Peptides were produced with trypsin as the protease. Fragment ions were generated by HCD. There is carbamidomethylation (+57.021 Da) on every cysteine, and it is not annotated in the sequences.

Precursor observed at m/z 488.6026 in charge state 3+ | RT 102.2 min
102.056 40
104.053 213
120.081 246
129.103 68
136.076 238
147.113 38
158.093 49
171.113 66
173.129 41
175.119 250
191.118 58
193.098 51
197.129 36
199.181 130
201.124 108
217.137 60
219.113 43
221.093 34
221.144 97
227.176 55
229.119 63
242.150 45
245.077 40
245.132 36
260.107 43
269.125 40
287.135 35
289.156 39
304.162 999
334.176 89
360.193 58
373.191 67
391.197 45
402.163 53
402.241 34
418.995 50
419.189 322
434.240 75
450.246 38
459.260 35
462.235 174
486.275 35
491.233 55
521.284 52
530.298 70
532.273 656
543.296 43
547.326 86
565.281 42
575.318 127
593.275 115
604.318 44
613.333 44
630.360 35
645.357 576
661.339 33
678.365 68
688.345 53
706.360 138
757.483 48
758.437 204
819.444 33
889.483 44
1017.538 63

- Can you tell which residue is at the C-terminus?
  It is arginine (R).

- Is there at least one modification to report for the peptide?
  None.

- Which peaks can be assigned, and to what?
  102.056 = Imm-E; 104.053 = Imm-M; 136.076 = Imm-Y; 158.093 = y1-NH3; 171.113 = b2; 175.119 = y1; 193.098 = internal-GY-CO; 199.181 = internal-LL-CO; 201.124 = internal-LD-CO; 217.137 = internal-ML-CO; 221.093 = internal-GY; 227.176 = internal-LL; 229.119 = internal-LD; 242.150 = internal-LGA; 245.077 = internal-DE; 245.132 = internal-ML; 260.107 = internal-GAM; 287.135 = y2-NH3; 304.162 = y2; 334.176 = b3; 373.191 = internal-LGAM; 391.197 = internal-GYLG; 402.163 = y3-NH3; 419.189 = y3; 486.275 = b5-H2O; 532.273 = y4; 547.326 = a6; 575.318 = b6; 645.357 = y5; 678.365 = a7; 688.345 = b7-H2O; 706.360 = b7; 758.437 = y6; 819.444 = b8; 889.483 = y7; 1017.538 = y9

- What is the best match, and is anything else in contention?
  IGYLGAMLLLDER
Posterior probability: 0.99

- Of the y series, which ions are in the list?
  y1, y2, y3, y4, y5, y6, y7 and y9.

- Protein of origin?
  AP-1 complex subunit gamma-1 (AP1G1, O43747), residues 84 to 96.

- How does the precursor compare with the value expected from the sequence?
  Against the calculated m/z of 488.6024, the error is +0.4 ppm.

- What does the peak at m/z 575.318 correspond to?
  m/z 575.318 is b6: the first 6 residues (IGYLGA), charge 1+.